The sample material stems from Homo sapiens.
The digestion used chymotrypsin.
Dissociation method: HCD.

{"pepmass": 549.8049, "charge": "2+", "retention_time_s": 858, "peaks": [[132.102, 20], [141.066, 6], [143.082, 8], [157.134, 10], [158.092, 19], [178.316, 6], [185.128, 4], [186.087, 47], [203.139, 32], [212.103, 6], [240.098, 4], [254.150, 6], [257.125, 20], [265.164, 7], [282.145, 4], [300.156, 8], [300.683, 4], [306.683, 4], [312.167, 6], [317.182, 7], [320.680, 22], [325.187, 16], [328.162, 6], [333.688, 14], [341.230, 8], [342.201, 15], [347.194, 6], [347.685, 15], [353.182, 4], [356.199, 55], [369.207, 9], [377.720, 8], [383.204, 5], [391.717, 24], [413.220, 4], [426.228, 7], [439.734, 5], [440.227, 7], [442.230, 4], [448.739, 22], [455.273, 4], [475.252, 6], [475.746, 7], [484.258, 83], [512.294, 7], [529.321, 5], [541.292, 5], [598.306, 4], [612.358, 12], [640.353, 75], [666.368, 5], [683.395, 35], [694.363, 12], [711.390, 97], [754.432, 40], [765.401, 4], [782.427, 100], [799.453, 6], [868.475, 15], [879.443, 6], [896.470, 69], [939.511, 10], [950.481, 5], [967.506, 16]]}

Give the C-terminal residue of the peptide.
Leucine or isoleucine, L/I.

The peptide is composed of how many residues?
12 residues.

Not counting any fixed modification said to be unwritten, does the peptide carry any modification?
Negative.

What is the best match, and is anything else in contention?
ALRGGGQAANAL
Confidence in the match: confident, 99%

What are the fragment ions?
  782.427 b(9)
  711.390 b(8)
  484.258 b(11)^2
  640.353 b(7)
  896.470 b(10)
  356.199 b(8)^2
  186.087 int(GQ)
  754.432 a(9)
  683.395 a(8)
  203.139 y(2)
  391.717 b(9)^2
  448.739 b(10)^2
  320.680 b(7)^2
  132.102 y(1)
  257.125 int(GQA)
  158.092 int(GQ-28)
  967.506 b(11)
  347.685 b(8)-17^2
  868.475 a(10)
  612.358 a(7)
  694.363 b(8)-17
  939.511 a(11)
  157.134 a(2)
  341.230 b(3)
  143.082 int(AA)
  300.156 y(3)-17
  317.182 y(3)
  512.294 b(6)
  440.227 b(10)-17^2
  475.746 b(11)-17^2
  347.194 b(8)-18^2
  312.167 b(7)-17^2
  879.443 b(10)-17
  475.252 b(11)-18^2
  328.162 int(GQAA)
  383.204 b(9)-17^2
  950.481 b(11)-17
  541.292 precursor-17^2
  439.734 b(10)-18^2
  185.128 b(2)
  442.230 y(5)-17
  455.273 b(5)
  765.401 b(9)-17

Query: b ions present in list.
b2, b3, b5, b6, b7, b8, b9, b10 and b11.

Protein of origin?
IgGFc-binding protein (FCGBP, Q9Y6R7), residues 1015 to 1026.